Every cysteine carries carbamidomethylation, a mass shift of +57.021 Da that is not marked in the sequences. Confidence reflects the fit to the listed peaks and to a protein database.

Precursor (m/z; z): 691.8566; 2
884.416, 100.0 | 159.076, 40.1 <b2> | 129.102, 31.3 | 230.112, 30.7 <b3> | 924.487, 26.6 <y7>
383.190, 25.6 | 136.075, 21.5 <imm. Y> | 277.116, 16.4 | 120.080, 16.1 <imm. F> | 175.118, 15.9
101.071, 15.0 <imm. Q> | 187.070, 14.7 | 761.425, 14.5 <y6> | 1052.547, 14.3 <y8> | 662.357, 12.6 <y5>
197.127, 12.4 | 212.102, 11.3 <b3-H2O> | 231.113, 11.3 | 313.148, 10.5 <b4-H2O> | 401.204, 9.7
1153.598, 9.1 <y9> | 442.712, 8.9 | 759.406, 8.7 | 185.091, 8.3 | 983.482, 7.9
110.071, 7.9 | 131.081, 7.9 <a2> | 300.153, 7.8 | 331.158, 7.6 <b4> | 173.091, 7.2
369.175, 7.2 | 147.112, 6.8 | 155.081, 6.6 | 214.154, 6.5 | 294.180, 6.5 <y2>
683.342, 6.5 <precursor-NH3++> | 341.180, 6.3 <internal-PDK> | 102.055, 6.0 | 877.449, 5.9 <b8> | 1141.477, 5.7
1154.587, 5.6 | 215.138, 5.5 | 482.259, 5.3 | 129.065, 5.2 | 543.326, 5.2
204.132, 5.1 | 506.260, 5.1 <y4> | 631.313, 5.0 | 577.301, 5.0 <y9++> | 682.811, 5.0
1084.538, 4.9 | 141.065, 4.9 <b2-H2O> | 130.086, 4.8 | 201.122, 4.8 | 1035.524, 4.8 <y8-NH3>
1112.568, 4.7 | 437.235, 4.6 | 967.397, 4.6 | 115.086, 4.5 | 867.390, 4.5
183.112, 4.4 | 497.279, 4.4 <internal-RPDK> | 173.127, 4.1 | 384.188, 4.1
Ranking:
1) TGATQYVRPDKF, confident, 99%
Mods: none | Chemical formula: C62H95N17O19 | Precursor mass error: -0.3 ppm | Explained intensity: 40% | Cleavages seen: 8 of 11 | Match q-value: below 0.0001 | Observed mass: 1381.699 Da | Stretches of unproven order: T1-G2, P9-D10, K11-F12

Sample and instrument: The sample derives from Phaeodactylum tricornutum. Sample conditions: material: cells. The peptides result from digestion with trypsin. Instrument = Q Exactive Plus.